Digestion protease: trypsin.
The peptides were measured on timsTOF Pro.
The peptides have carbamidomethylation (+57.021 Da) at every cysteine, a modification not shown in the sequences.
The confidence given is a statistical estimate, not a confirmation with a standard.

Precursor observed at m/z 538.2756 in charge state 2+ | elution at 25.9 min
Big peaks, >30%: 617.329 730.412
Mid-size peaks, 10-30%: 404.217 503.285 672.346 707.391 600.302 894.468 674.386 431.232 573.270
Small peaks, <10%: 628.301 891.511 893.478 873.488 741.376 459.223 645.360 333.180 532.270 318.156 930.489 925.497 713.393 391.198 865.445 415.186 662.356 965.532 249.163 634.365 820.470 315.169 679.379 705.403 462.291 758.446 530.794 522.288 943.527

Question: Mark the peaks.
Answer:
333.180 → y3 +EGK
404.217 → y4 +A
503.285 → y5 +V
617.329 → y6 +N
730.412 → y7 +I
893.478 → y8 +Y
459.223 → b4
573.270 → b5 +N
672.346 → b6 +V
315.169 → y3-H2O
600.302 → y6-NH3
713.393 → y7-NH3
431.232 → a4
391.198 → int YIN

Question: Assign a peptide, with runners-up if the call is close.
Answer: [-17.0265]-QAYINVAEGK
Estimated probability: 0.99

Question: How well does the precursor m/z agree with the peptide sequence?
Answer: Since the calculated m/z is 538.2746, the error works out to +1.9 ppm.

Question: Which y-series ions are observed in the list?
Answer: y3, y4, y5, y6, y7 and y8.

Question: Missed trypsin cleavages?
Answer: None were missed.